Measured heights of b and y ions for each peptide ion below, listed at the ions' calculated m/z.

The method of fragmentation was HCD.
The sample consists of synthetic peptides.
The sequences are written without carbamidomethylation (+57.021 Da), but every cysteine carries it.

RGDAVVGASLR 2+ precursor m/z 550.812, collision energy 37
175.119 100 y_1
214.130 7 b_2
288.203 7 y_2
299.669 4 b_6²⁺
328.180 11 b_7²⁺
329.157 80 b_3
363.698 4 b_8²⁺
375.235 4 y_3
400.194 9 b_4
407.214 2 b_9²⁺
446.272 4 y_4
499.262 26 b_5
503.294 22 y_5
598.331 20 b_6
602.362 24 y_6
655.352 22 b_7
701.430 13 y_7
726.389 20 b_8
772.468 54 y_8
813.421 28 b_9
887.495 9 y_9
926.505 11 b_10
944.516 26 y_10

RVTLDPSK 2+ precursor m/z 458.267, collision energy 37
147.113 23 y_1
234.145 29 y_2
256.177 1 b_2
331.198 35 y_3
357.224 4 b_3
470.309 9 b_4
585.336 100 b_5
682.388 1 b_6
769.420 2 b_7

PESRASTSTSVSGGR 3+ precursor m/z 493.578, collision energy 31
175.119 4 y_1
188.601 1 y_4²⁺
227.103 7 b_2
232.140 2 y_2
238.135 3 y_5²⁺
281.651 1 y_6²⁺
289.162 19 y_3
314.656 5 b_6²⁺
332.175 2 y_7²⁺
365.180 8 b_7²⁺
376.194 100 y_4
408.696 9 b_8²⁺
459.220 5 b_9²⁺
470.236 2 b_4
475.262 42 y_5
502.736 5 b_10²⁺
541.273 1 b_5
552.270 1 b_11²⁺
562.294 55 y_6
626.816 34 y_13²⁺
628.305 6 b_6
663.342 20 y_7
691.337 48 y_14²⁺
729.353 8 b_7
750.374 8 y_8
816.385 14 b_8
851.422 1 y_9
917.432 7 b_9
1004.464 11 b_10

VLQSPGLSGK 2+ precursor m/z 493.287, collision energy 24
204.134 2 y_2
213.160 47 b_2
279.666 6 y_6²⁺
291.166 6 y_3
341.218 17 b_3
387.211 24 y_8²⁺
428.250 6 b_4
443.753 19 y_9²⁺
461.272 3 y_5
558.325 30 y_6
645.357 64 y_7
773.415 100 y_8
886.499 11 y_9

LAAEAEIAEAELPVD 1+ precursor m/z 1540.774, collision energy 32
185.128 8 b_2
256.166 9 b_3
330.166 12 y_3
385.208 34 b_4
456.245 32 b_5
585.288 100 b_6
698.372 47 b_7
769.409 29 b_8
898.452 21 b_9
969.489 15 b_10
1098.531 8 b_11

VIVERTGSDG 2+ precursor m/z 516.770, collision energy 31
191.066 3 y_2
213.160 31 b_2
312.228 2 b_3
410.693 5 y_8²⁺
467.235 2 y_9²⁺
592.269 5 y_6
597.372 2 b_5
721.311 19 y_7
820.380 100 y_8
842.473 2 b_8
933.464 8 y_9

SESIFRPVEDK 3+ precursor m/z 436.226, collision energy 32
147.113 70 y_1
217.082 93 b_2
262.140 95 y_2
294.155 2 y_5²⁺
304.114 9 b_3
372.206 11 y_6²⁺
391.182 16 y_3
445.740 44 y_7²⁺
490.251 5 y_4
502.282 27 y_8²⁺
545.798 100 y_9²⁺
587.304 33 y_5
610.320 10 y_10²⁺
743.405 18 y_6
890.473 76 y_7
1003.557 5 y_8

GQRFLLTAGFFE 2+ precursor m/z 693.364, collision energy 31
148.060 20 y_1
186.087 1 b_2
295.129 100 y_2
342.188 5 b_3
408.740 2 b_7²⁺
442.197 4 y_3
444.259 2 b_8²⁺
472.769 8 b_9²⁺
489.257 3 b_4
499.219 2 y_4
546.303 5 b_10²⁺
570.256 2 y_5
602.341 12 b_5
671.304 3 y_6
715.425 22 b_6
816.473 13 b_7
887.510 18 b_8
944.531 59 b_9
1091.600 80 b_10
1200.641 2 y_10
1238.668 6 b_11

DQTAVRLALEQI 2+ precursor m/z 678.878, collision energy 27
132.102 10 y_1
244.093 63 b_2
260.160 57 y_2
345.140 18 b_3
389.203 19 y_3
392.719 3 b_7²⁺
416.178 11 b_4
428.238 8 b_8²⁺
484.780 13 b_9²⁺
502.287 13 y_4
515.246 7 b_5
549.301 29 b_10²⁺
573.324 4 y_5
613.330 16 b_11²⁺
671.347 15 b_6
686.408 3 y_6
784.431 16 b_7
842.509 21 y_7
855.468 66 b_8
941.578 21 y_8
968.552 82 b_9
1012.615 19 y_9
1097.595 100 b_10
1113.663 36 y_10
1225.654 15 b_11

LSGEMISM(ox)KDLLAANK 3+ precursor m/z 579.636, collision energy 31
147.113 32 y_1
201.123 51 b_2
258.145 4 b_3
261.156 39 y_2
332.193 30 y_3
387.187 8 b_4
403.230 39 y_4
436.764 2 y_8²⁺
510.281 5 y_9²⁺
516.314 19 y_5
518.228 13 b_5
553.797 26 y_10²⁺
554.754 2 b_10²⁺
610.339 18 y_11²⁺
629.398 12 y_6
631.312 2 b_6
675.860 35 y_12²⁺
738.875 5 b_14²⁺
740.381 7 y_13²⁺
744.425 18 y_7
768.892 65 y_14²⁺
812.408 100 y_15²⁺
872.520 11 y_8
1019.555 6 y_9
1106.587 27 y_10
1219.672 6 y_11
1221.585 5 b_11